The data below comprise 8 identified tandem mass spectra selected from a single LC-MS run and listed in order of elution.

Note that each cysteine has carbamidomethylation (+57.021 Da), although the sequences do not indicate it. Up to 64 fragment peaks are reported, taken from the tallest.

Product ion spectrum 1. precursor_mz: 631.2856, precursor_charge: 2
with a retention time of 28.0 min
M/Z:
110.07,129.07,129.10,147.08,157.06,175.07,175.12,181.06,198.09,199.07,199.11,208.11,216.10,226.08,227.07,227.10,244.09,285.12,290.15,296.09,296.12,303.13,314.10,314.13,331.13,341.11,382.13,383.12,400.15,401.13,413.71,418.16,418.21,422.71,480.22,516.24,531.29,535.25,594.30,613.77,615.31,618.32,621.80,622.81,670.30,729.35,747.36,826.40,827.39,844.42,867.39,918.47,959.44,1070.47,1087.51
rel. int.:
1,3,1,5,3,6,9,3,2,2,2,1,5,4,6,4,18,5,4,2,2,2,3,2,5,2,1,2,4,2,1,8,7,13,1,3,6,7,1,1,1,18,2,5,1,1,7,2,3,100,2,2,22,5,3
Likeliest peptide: SSQDPESLQDR
Estimated probability: 99%
Calculated monoisotopic mass: 1260.5582 Da
Explained intensity: 85%
Protein match: Plasma protease C1 inhibitor (SERPING1, P05155)
Position in protein: 30-40
Measured neutral mass: 1260.557 Da
Explained peaks:
y1 175.12
y2 290.15
y3 418.21
y4 531.29
y5 618.32
y6 747.36
y7 844.42
y7^2 422.71
y8 959.44
y8^2 480.22
y9 1087.51
b2 175.07
b3 303.13
b4 418.16
y6-H2O 729.35
y7-H2O 826.40
y7-NH3 827.39
y7-H2O^2 413.71
y9-NH3 1070.47
y9-H2O^2 535.25
b2-H2O 157.06
b3-H2O 285.12
b4-H2O 400.15
b4-NH3 401.13
a2 147.08
internal-SQ-H2O 198.09
internal-PE-CO 199.11
internal-SQ 216.10
internal-PE 227.10
internal-QD 244.09
internal-PES-H2O 296.12
internal-PES 314.13
internal-SQD 331.13
internal-PESLQD 670.30

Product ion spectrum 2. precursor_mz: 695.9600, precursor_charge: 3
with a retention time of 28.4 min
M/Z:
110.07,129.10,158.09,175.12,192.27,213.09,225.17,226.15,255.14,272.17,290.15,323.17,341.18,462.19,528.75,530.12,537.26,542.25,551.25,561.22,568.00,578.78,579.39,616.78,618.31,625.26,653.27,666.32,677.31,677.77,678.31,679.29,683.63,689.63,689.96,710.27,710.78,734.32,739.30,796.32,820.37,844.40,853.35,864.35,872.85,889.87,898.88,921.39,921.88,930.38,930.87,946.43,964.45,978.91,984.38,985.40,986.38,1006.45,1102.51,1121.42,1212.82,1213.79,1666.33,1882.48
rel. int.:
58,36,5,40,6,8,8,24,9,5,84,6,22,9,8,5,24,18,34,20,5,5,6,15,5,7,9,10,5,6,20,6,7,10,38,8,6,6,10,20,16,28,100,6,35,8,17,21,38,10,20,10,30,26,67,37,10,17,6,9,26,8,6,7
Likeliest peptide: KPDGPGGGPGGSHMGGNYGDDR with an M+1 precursor
Estimated probability: 90%
Calculated monoisotopic mass: 2083.8766 Da
Explained intensity: 61%
Protein match: RNA-binding protein FUS (FUS, P35637)
Position in protein: 451-472
Measured neutral mass: 2084.858 Da (M+1 peak)
Explained peaks:
y1 175.12
y2 290.15
y4 462.19
y5 625.26
y6 739.30
y7 796.32
y8 853.35
y9 984.38
y10^2 561.22
y19^2 872.85
y20^2 930.38
y21^2 978.91
b2 226.15
b3 341.18
b8 666.32
b12 964.45
b13^2 551.25
b14^2 616.78
y1-NH3 158.09
y19-NH3^2 864.35
b3-H2O 323.17
b12-H2O 946.43
b13-H2O^2 542.25
b20-NH3^2 889.87
p-H2O^3 689.63
p-NH3^3 689.96
internal-PD 213.09
Imm-H 110.07

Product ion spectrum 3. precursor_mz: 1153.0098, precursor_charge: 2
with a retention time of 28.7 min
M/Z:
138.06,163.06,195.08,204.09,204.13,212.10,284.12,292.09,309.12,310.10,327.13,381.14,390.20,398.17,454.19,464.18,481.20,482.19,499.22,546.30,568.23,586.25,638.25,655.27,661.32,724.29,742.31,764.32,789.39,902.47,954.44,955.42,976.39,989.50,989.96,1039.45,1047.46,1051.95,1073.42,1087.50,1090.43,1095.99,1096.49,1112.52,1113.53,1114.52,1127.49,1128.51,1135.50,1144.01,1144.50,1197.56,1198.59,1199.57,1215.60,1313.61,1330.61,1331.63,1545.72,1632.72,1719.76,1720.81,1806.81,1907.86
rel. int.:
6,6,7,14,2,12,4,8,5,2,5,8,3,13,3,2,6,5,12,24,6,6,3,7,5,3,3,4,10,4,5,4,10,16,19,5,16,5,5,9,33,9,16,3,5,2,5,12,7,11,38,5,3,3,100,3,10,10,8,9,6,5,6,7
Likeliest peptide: NPN(deam)ATSSSSQDPESLQDRGEGK
Estimated probability: 99%
Calculated monoisotopic mass: 2304.0102 Da
Explained intensity: 73%
Protein match: Plasma protease C1 inhibitor (SERPING1, P05155)
Position in protein: 23-44
Measured neutral mass: 2304.005 Da
Explained peaks:
y2 204.13
y4 390.20
y5 546.30
y6 661.32
y7 789.39
y8 902.47
y9 989.50
y11 1215.60
y12 1330.61
y14 1545.72
y17 1806.81
y18 1907.86
y18^2 954.44
y19^2 989.96
y20^2 1047.46
y21^2 1095.99
b2 212.10
b3 327.13
b4 398.17
b5 499.22
b6 586.25
b11 1090.43
b2-NH3 195.08
b3-H2O 309.12
b3-NH3 310.10
b4-NH3 381.14
b5-H2O 481.20
b5-NH3 482.19
b6-H2O 568.23
b7-H2O 655.27
b8-H2O 742.31
p-H2O^2 1144.01
p-NH3^2 1144.50
internal-PN(deam)A 284.12
y21^2+i 1096.49

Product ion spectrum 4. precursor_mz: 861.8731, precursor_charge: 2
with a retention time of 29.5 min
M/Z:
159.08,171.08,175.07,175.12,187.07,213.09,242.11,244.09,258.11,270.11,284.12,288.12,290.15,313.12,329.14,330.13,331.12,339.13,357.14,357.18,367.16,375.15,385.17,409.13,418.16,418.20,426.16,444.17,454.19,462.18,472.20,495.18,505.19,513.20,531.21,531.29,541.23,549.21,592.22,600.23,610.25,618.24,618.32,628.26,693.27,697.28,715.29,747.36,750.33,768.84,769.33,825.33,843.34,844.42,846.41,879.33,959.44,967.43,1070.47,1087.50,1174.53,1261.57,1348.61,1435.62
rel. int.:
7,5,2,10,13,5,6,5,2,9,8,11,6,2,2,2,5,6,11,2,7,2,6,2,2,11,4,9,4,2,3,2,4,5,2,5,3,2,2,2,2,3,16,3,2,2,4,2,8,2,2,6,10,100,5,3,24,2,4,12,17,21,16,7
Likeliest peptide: N(deam)ATSSSSQDPESLQDR
Estimated probability: 99%
Calculated monoisotopic mass: 1721.7340 Da
Explained intensity: 75%
Protein match: Plasma protease C1 inhibitor (SERPING1, P05155)
Position in protein: 25-40
Measured neutral mass: 1721.732 Da
Explained peaks:
y1 175.12
y2 290.15
y3 418.20
y4 531.29
y5 618.32
y6 747.36
y7 844.42
y8 959.44
y9 1087.50
y10 1174.53
y11 1261.57
y12 1348.61
y13 1435.62
y14^2 768.84
b2 187.07
b3 288.12
b4 375.15
b5 462.18
b6 549.21
b9 879.33
y9-NH3 1070.47
b3-H2O 270.11
b4-H2O 357.14
b5-H2O 444.17
b6-H2O 531.21
b7-H2O 618.24
a2 159.08
internal-SS 175.07
internal-DP 213.09
internal-QD 244.09
internal-SQD-H2O 313.12
internal-SQD 331.12
internal-LQD 357.18
internal-SSQD 418.16

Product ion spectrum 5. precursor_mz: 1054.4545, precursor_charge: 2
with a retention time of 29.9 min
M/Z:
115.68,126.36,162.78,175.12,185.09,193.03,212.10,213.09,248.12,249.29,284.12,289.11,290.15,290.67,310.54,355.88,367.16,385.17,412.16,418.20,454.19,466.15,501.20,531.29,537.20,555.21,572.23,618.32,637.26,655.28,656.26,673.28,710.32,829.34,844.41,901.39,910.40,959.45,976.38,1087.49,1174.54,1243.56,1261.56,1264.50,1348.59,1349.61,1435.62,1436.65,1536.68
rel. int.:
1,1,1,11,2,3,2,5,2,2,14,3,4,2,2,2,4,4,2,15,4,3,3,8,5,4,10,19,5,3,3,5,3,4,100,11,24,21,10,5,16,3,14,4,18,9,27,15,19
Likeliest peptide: SSNPN(deam)ATSSSSQDPESLQDR
Estimated probability: 95%
Also possible: SSN(deam)PNATSSSSQDPESLQDR 5%
Too few site-determining ions to place the modification firmly.
Calculated monoisotopic mass: 2106.8938 Da
Explained intensity: 83%
Protein match: Plasma protease C1 inhibitor (SERPING1, P05155)
Position in protein: 21-40
Measured neutral mass: 2106.894 Da
Explained peaks, assuming the first:
y1 175.12
y2 290.15
y3 418.20
y4 531.29
y5 618.32
y7 844.41
y8 959.45
y9 1087.49
y10 1174.54
y11 1261.56
y12 1348.59
y13 1435.62
y14 1536.68
y17^2 910.40
b3 289.11
b5 501.20
b6 572.23
b7 673.28
b13 1264.50
y11-H2O 1243.56
y17-H2O^2 901.39
b6-NH3 555.21
b7-H2O 655.28
b7-NH3 656.26
b9-H2O 829.34
internal-PN(deam)-CO 185.09
internal-NP 212.10
internal-PN(deam) 213.09
internal-PN(deam)A 284.12
internal-PN(deam)AT 385.17

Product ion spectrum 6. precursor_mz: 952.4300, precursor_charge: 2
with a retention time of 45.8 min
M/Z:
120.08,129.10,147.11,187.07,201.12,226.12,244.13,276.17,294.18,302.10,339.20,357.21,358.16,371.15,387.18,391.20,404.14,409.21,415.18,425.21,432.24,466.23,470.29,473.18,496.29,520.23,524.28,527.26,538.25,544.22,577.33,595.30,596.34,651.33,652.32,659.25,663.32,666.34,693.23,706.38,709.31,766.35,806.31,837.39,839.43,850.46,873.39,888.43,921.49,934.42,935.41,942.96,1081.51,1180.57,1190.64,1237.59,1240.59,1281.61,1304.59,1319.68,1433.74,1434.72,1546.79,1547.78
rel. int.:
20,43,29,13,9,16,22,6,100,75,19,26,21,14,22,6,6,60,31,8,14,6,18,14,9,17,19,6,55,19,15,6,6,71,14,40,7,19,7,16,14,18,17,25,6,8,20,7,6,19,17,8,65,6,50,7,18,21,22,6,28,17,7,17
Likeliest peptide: (ac)-EWLESHQDADIEDFK
Estimated probability: 90%
Calculated monoisotopic mass: 1902.8272 Da
Explained intensity: 38%
Protein match: Endoplasmic reticulum chaperone BiP (HSPA5, P11021)
Position in protein: 603-617
Measured neutral mass: 1902.845 Da
Explained peaks:
y1 147.11
y2 294.18
y3 409.21
y4 538.25
y5 651.33
y1-H2O 129.10
y2-H2O 276.17
y3-H2O 391.20
internal-DAD 302.10
internal-DIE 358.16
internal-DADI 415.18
Imm-F 120.08

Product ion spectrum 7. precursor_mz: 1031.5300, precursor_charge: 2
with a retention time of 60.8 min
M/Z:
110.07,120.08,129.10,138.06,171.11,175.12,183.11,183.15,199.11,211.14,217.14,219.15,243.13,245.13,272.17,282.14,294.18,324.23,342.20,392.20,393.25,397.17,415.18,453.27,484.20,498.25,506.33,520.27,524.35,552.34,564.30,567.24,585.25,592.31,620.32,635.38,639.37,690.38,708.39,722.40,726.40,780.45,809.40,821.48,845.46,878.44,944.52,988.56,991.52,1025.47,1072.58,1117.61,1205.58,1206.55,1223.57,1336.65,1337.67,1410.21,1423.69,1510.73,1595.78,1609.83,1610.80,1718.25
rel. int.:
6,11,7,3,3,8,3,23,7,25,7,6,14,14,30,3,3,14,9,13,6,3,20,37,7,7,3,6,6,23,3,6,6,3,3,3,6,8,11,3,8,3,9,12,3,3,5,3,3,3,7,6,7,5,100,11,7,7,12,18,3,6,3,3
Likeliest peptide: PILEVSSLPTTN(deam)STTNSATK
Estimated probability: 99%
Calculated monoisotopic mass: 2061.0477 Da
Explained intensity: 64%
Protein match: Plasma protease C1 inhibitor (SERPING1, P05155)
Position in protein: 58-77
Measured neutral mass: 2061.045 Da
Explained peaks:
y5 520.27
y8 809.40
y10 1025.47
y12 1223.57
y13 1336.65
y14 1423.69
y15 1510.73
b2 211.14
b3 324.23
b4 453.27
b5 552.34
b6 639.37
b7 726.40
y1-H2O 129.10
y12-H2O 1205.58
y12-NH3 1206.55
b7-H2O 708.39
b8-H2O 821.48
a2 183.15
a5 524.35
internal-PT-CO 171.11
internal-PT 199.11
internal-LE 243.13
internal-LEV 342.20
internal-PTTN(deam) 415.18

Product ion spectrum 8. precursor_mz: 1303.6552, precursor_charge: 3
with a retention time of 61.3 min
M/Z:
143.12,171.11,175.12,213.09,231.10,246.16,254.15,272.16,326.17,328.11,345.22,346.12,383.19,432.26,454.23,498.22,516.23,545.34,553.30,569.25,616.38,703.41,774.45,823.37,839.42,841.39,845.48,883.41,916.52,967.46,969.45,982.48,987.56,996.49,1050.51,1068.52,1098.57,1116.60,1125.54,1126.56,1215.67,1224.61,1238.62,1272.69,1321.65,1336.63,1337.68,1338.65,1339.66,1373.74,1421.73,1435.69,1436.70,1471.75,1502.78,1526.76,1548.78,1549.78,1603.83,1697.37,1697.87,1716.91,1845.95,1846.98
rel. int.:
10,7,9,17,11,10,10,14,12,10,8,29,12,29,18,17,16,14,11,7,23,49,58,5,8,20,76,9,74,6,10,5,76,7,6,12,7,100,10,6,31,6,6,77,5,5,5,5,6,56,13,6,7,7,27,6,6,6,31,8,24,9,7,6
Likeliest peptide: GLTEDPDLQVSAMQHQTVLELTETGVEAAAASAISVAR
Estimated probability: 99%
Calculated monoisotopic mass: 3907.9473 Da
Explained intensity: 87%
Protein match: Plasma protease C1 inhibitor (SERPING1, P05155)
Position in protein: 429-466
Measured neutral mass: 3907.944 Da
Explained peaks:
y1 175.12
y2 246.16
y3 345.22
y4 432.26
y5 545.34
y6 616.38
y7 703.41
y8 774.45
y9 845.48
y10 916.52
y11 987.56
y12 1116.60
y13 1215.67
y14 1272.69
y15 1373.74
y16 1502.78
y17 1603.83
y18 1716.91
y19 1845.95
y33^2 1697.37
b2 171.11
b3 272.16
b5 516.23
b8 841.39
b9 969.45
b10 1068.52
b3-H2O 254.15
b4-H2O 383.19
b5-H2O 498.22
b10-H2O 1050.51
b18-NH3^2 967.46
b25-H2O^2 1338.65
a2 143.12
internal-DP 213.09
internal-TE 231.10
internal-PDL 326.17
internal-DPD 328.11
internal-TED 346.12
internal-PDLQ 454.23
internal-PDLQV 553.30
y33^2+i 1697.87

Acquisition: The sample comes from Homo sapiens. Fragmentation technique: HCD.